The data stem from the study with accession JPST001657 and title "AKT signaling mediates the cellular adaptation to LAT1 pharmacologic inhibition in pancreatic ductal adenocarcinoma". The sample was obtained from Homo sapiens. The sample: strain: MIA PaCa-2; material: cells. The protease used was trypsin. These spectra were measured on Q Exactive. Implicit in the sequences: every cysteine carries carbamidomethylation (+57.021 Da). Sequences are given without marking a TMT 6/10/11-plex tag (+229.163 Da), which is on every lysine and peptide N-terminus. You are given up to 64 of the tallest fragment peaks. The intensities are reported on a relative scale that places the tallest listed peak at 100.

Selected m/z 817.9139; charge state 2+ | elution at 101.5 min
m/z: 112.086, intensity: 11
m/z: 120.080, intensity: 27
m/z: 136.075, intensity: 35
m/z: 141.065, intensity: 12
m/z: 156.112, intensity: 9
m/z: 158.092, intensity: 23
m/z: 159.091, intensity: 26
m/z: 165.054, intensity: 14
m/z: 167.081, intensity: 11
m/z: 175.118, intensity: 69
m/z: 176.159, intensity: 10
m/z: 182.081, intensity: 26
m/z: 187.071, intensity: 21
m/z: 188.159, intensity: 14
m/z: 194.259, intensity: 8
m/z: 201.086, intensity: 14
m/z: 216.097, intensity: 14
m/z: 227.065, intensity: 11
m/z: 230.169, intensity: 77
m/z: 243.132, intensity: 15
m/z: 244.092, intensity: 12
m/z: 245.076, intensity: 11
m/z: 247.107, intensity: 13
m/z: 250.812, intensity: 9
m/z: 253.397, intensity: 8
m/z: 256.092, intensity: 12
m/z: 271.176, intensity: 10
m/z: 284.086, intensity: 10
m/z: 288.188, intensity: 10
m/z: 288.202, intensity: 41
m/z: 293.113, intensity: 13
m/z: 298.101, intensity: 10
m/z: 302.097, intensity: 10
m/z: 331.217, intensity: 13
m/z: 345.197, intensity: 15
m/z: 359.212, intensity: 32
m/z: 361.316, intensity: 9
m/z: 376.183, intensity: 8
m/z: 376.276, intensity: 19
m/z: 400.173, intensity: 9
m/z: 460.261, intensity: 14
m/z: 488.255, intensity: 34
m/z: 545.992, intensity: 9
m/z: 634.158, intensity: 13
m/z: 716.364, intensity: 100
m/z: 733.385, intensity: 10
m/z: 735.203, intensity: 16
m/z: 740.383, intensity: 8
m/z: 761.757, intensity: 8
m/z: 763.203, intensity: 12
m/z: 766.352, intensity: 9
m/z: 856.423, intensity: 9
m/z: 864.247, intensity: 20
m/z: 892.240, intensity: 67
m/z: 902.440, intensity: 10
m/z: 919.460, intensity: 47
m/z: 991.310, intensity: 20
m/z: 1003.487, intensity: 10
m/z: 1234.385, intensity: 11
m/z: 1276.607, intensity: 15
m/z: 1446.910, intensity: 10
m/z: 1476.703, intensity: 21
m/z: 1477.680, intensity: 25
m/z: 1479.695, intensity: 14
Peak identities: 175.118 is y1; 288.202 is y2; 733.385 is y6; 919.460 is y7; 1276.607 is y10; 359.212 is b1; 488.255 is b2; 716.364 is b4; 902.440 is b5; 1003.487 is b6; 158.092 is y1-NH3; 271.176 is y2-NH3; 331.217 is a1; 460.261 is a2; 112.086 is immonium R-NH3; 159.091 is immonium W; 230.169 is cleaved tag
Peptide: EELDWTTNELR, low, 50%; EEIDWTTNELR, low, 50%
Measured neutral mass: 1633.813 Da